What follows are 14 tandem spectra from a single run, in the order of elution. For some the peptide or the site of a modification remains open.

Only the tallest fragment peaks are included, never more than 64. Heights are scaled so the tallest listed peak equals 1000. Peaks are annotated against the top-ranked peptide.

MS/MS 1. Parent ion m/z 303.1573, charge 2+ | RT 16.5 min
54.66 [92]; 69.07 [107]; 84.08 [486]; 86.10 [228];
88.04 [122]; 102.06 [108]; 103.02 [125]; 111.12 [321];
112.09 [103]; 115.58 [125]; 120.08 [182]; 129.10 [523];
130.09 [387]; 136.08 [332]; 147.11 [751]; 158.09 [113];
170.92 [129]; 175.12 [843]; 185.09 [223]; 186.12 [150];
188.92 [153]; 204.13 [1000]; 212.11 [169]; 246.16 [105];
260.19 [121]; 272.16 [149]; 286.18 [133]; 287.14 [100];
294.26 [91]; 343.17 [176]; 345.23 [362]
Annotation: none
ID: none found
Measured neutral mass: 604.300 Da

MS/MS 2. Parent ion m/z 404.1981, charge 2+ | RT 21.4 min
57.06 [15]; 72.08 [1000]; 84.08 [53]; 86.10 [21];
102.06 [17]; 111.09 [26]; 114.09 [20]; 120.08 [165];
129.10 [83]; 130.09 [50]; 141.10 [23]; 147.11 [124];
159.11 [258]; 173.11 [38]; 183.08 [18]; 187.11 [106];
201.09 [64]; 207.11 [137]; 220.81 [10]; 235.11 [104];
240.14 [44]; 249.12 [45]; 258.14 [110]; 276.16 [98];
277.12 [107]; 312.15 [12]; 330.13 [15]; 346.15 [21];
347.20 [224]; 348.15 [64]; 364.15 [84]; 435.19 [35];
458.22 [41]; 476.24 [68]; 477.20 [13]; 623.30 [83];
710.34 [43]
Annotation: none
ID: not identified
Measured neutral mass: 806.382 Da

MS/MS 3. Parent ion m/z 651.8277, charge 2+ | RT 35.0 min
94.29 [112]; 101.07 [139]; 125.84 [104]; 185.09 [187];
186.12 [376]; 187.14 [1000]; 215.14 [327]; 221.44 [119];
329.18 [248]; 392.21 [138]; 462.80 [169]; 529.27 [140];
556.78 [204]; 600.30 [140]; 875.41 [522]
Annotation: 529.27 -> y5, 600.30 -> y6 +A, 875.41 -> y9 +GSM, 215.14 -> b2 +TL, 329.18 -> b3 +N, 186.12 -> y2-H2O, 187.14 -> a2
ID: TLNVGSMAHSTGK
Estimated confidence: 0.90
Mass error: +0.8 ppm
Measured neutral mass: 1301.641 Da

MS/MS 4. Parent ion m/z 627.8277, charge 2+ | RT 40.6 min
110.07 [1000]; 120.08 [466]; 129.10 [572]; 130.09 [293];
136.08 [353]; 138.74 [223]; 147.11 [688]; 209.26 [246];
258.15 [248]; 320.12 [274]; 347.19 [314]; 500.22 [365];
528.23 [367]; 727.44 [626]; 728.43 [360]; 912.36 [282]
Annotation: 147.11 -> y1 +K, 347.19 -> y3 +AE, 727.44 -> y7, 320.12 -> b3 +FDG, 528.23 -> b5 +AH, 129.10 -> y1-H2O, 130.09 -> y1-NH3, 258.15 -> y2-H2O, 110.07 -> imm H, 120.08 -> imm F
ID: FDGAHPAVLAEK
Estimated confidence: 0.90
Mass error: +0.3 ppm
Measured neutral mass: 1253.641 Da

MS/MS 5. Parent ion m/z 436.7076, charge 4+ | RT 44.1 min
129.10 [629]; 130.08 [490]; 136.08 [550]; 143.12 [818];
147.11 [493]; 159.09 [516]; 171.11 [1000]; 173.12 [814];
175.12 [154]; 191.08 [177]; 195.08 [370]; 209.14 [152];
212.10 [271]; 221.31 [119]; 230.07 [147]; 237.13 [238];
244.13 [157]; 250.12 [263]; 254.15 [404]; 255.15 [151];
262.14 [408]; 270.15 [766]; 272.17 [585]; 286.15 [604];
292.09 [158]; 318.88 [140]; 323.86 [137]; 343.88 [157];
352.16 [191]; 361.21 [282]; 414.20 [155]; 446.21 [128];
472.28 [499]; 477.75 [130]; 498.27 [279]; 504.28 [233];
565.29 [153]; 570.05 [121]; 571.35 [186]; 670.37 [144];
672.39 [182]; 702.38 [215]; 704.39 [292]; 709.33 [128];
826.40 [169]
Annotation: 147.11 -> y1 +K, 262.14 -> y2 +D, 361.21 -> y3 +V, 498.27 -> y4 +H, 826.40 -> y7 +DNV, 477.75 -> y8^2+ +K, 212.10 -> b2 +NP, 129.10 -> y1-H2O, 244.13 -> y2-H2O, 195.08 -> b2-NH3, 352.16 -> internal-HVD, 136.08 -> imm Y, 159.09 -> imm W
ID: NPNYWDKDNVHVDK
Estimated confidence: 0.99
Mass error: +0.0 ppm
Measured neutral mass: 1742.801 Da

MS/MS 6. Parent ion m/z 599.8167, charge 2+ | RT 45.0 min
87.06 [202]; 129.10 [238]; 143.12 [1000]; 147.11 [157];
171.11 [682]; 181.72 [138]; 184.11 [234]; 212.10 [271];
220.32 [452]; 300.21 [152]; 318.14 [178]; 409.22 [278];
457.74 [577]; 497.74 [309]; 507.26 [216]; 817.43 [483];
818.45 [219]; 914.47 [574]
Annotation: 147.11 -> y1 +K, 507.26 -> y5, 817.43 -> y8 +PNV, 409.22 -> y8^2+, 914.47 -> y9 +P, 457.74 -> y9^2+, 171.11 -> b2 +AV, 129.10 -> y1-H2O, 143.12 -> a2, 184.11 -> internal-NP-CO, 212.10 -> internal-NP, 87.06 -> imm N
ID: AVNPPNVMGATK
Estimated confidence: 0.90
Mass error: +1.0 ppm
Measured neutral mass: 1197.619 Da

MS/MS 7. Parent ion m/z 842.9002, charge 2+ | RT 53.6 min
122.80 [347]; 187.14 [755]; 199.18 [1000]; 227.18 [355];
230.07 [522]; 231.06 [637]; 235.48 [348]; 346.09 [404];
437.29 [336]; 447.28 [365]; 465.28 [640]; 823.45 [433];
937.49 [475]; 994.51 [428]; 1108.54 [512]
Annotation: 937.49 -> y8
ID: DEEKVM[Oxidation]QEFIAAMK
Estimated confidence: 0.40
Close rivals: DEEKVMQEFIAAM[Oxidation]K 0.05
The doubt is over which residue is modified.
Measured neutral mass: 1683.786 Da

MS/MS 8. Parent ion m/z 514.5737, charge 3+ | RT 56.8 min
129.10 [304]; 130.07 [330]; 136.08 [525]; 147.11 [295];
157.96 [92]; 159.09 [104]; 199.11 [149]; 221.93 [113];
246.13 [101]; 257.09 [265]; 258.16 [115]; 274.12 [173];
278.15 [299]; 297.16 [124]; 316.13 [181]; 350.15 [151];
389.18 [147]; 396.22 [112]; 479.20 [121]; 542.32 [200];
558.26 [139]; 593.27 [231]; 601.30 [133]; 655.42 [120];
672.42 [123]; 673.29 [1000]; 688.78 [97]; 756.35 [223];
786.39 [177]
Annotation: 147.11 -> y1 +K, 278.15 -> y2 +M, 593.27 -> y4 +WE, 756.35 -> y5 +Y, 258.16 -> b2 +TR, 558.26 -> b5 +EGN, 673.29 -> b6 +D, 786.39 -> b7 +L, 129.10 -> y1-H2O, 316.13 -> internal-WE, 136.08 -> imm Y, 159.09 -> imm W
ID: TREGNDLYWEMK
Estimated confidence: 0.99
Mass error: +0.8 ppm
Measured neutral mass: 1540.699 Da

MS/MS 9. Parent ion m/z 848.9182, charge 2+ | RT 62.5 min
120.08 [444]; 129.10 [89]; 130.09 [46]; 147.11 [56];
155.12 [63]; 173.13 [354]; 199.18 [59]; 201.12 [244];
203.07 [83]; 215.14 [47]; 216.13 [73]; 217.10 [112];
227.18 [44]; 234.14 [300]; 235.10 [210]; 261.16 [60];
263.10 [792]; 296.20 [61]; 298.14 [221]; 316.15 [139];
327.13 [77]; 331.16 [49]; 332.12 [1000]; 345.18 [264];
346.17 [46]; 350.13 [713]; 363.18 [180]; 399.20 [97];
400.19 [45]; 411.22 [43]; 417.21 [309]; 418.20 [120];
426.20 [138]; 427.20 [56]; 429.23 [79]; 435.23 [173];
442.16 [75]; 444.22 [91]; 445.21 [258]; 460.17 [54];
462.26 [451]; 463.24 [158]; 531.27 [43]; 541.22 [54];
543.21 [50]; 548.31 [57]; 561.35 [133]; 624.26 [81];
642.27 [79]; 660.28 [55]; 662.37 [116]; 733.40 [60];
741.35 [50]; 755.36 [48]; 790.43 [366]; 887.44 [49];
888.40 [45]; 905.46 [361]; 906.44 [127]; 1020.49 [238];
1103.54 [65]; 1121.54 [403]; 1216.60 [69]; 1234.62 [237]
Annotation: none
ID: unidentified
Measured neutral mass: 1695.822 Da

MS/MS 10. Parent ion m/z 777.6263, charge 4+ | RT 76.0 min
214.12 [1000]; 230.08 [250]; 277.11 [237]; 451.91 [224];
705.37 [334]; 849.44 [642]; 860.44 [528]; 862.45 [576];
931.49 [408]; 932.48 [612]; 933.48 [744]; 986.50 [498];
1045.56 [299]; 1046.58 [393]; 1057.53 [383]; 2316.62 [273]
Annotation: 849.44 -> y9, 986.50 -> y10 +H, 1057.53 -> y11 +A, 214.12 -> b2 +VN
ID: VNISDSDM[Oxidation]SILHQGFYQVAHGTSGLTTGR
Estimated confidence: 0.60
Measured neutral mass: 3106.476 Da

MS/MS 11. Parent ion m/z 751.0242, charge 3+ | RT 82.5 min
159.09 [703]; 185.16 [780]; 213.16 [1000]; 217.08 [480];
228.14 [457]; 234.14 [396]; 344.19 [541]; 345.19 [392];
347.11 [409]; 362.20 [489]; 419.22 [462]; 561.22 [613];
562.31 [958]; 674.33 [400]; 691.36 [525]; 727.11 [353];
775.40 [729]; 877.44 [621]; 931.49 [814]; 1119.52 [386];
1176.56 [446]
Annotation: 234.14 -> y2 +SK, 362.20 -> y3 +Q, 562.31 -> y5 +SI, 691.36 -> y6 +E, 877.44 -> y7 +W, 1119.52 -> y9 +NQ, 561.22 -> b5, 674.33 -> b6 +I, 344.19 -> y3-H2O, 217.08 -> internal-SE, 159.09 -> imm W
ID: TC[Carbamidomethyl]EGLISEEINQWESIQSK
Estimated confidence: 0.90
Mass error: +1.5 ppm
Measured neutral mass: 2250.051 Da

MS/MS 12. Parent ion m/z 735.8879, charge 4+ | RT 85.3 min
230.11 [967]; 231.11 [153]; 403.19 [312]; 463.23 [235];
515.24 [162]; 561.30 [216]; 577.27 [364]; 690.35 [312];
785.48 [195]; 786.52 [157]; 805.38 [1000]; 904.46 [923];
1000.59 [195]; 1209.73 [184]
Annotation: none
ID: no reliable match
Measured neutral mass: 2939.522 Da

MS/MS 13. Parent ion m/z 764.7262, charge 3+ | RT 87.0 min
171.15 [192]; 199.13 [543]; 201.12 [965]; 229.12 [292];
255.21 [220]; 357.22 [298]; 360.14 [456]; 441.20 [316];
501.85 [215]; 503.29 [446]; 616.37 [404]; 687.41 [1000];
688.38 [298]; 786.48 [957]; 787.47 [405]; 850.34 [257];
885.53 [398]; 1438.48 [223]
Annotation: 503.29 -> y4, 616.37 -> y5 +L, 687.41 -> y6 +A, 786.48 -> y7 +V, 885.53 -> y8 +V, 229.12 -> b2 +DL, 357.22 -> y3-NH3, 441.20 -> b4-H2O, 201.12 -> a2
ID: DLTEEVYSVADGQVVALEQVK
Estimated confidence: 0.90
Mass error: +1.5 ppm
Measured neutral mass: 2291.157 Da

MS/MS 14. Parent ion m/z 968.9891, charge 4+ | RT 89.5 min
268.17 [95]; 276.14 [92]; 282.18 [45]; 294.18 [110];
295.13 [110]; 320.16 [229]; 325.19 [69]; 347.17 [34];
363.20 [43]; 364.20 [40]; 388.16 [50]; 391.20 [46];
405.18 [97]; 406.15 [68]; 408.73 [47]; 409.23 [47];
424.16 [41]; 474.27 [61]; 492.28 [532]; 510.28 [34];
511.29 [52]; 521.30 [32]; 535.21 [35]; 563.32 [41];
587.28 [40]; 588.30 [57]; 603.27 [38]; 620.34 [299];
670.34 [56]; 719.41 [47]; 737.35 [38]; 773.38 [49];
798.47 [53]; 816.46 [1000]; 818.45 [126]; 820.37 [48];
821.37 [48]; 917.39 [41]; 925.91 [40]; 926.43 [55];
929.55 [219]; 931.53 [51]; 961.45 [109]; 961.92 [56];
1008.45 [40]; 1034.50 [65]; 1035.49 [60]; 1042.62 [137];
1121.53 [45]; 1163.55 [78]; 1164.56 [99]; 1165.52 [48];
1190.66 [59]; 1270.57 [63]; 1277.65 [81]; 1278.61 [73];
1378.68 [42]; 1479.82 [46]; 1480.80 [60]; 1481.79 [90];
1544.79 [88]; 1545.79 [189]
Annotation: 294.18 -> y2 +FK, 492.28 -> y4 +PT, 563.32 -> y5 +A, 620.34 -> y6 +G, 719.41 -> y7 +V, 816.46 -> y8 +P, 408.73 -> y8^2+, 929.55 -> y9 +L, 1042.62 -> y10 +I, 474.27 -> y4-H2O, 276.14 -> internal-FQ, 282.18 -> internal-API, 325.19 -> internal-PVGA, 409.23 -> y8^2+ M+1
ID: VLPTPM[Oxidation]MNIINGGSHSDAPIAFQEFM[Oxidation]ILPVGAPTFK
Estimated confidence: 0.35
Close rivals: VLPTPMM[Oxidation]NIINGGSHSDAPIAFQEFM[Oxidation]ILPVGAPTFK 0.35; VLPTPM[Oxidation]M[Oxidation]NIINGGSHSDAPIAFQEFMILPVGAPTFK 0.20
The doubt is over which residue is modified.
Measured neutral mass: 3871.927 Da

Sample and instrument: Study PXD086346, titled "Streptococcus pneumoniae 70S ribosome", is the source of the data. The sample material stems from Streptococcus pneumoniae TIGR4. The proteins had been digested by trypsin. The instrument was Q Exactive HF.